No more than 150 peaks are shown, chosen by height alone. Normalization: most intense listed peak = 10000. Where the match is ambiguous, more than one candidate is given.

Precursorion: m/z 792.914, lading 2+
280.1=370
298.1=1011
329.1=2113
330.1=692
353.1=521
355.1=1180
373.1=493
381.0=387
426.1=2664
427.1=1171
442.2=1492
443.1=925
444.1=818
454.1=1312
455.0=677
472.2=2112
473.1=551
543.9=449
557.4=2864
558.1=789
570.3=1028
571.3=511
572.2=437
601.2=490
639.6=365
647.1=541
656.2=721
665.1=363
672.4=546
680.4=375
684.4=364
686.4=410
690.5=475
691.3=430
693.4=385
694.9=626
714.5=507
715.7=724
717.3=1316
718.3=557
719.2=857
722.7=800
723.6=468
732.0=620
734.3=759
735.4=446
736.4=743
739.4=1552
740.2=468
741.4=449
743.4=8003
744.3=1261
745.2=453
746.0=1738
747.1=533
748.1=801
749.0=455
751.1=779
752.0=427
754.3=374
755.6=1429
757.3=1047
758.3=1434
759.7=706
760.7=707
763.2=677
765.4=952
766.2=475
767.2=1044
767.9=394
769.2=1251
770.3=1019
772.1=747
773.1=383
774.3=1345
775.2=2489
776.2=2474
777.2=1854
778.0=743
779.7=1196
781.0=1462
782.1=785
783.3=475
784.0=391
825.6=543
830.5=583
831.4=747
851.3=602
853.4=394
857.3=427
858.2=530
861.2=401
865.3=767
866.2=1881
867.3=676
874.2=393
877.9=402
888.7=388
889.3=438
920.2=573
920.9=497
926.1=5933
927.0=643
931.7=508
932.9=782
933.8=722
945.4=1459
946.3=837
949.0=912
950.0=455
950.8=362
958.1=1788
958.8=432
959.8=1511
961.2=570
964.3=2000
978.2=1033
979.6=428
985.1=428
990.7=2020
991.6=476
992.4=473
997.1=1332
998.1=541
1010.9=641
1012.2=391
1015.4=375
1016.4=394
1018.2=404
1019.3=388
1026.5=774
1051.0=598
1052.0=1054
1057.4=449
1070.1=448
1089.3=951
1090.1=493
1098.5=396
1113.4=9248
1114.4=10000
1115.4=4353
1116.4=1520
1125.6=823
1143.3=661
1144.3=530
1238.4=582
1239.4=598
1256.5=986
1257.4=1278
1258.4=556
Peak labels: 329.1: y3; 442.2: y4; 570.3: y6; 717.3: y7; 830.5: y8; 945.4: y9; 1016.4: y10; 1113.4: y11; 557.4: y11^2+; 373.1: b3; 472.2: b4; 1015.4: b9; 1256.5: b12; 298.1: b2-H2O; 355.1: b3-H2O; 454.1: b4-H2O; 1125.6: b11-H2O; 473.1: b4 13C; 571.3: y6 13C; 718.3: y7 13C; 946.3: y9 13C
Peptide candidates:
1. EWGVPADLFGALPGR | 0.99
Calculated mass: 1583.8096 Da; Intensity explained: 20%; Bonds covered: 9 of 14; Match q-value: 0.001; Neutral mass: 1583.813 Da

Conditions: Protease used: trypsin. Fragmentation was done with CID. Fragment m/z values are accurate only to about 0.5.